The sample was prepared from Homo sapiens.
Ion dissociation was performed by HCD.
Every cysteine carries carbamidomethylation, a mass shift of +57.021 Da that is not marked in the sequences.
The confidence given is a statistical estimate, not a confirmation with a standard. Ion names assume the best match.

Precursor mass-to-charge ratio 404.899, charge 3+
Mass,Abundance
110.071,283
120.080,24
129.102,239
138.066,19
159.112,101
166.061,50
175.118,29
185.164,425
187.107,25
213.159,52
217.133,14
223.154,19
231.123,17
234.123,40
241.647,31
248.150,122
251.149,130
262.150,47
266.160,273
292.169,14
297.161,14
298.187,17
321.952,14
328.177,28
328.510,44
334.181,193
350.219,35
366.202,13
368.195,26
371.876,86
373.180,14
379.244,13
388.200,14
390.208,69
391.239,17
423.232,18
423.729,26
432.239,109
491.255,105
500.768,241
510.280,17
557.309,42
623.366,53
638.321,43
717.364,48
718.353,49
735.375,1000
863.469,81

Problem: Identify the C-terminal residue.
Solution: R (arginine).

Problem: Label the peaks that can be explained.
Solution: 175.118 [y1 +R], 262.150 [y2 +S], 390.208 [y3 +Q], 491.255 [y4 +T], 638.321 [y5 +F], 735.375 [y6 +P], 368.195 [y6^2], 863.469 [y7 +K], 432.239 [y7^2], 500.768 [y8^2 +H], 334.181 [y8^3], 557.309 [y9^2 +I], 371.876 [y9^3], 213.159 [b2 +VI], 350.219 [b3 +H], 373.180 [y3-NH3], 717.364 [y6-H2O], 718.353 [y6-NH3], 423.232 [y7-H2O^2], 423.729 [y7-NH3^2], 185.164 [a2], 223.154 [int(IH-CO)], 251.149 [int(IH)], 266.160 [int(HK)], 379.244 [int(IHK)], 510.280 [int(HKPF)], 110.071 [imm(H)], 120.080 [imm(F)]

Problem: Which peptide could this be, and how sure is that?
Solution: VIHKPFTQSR (99%)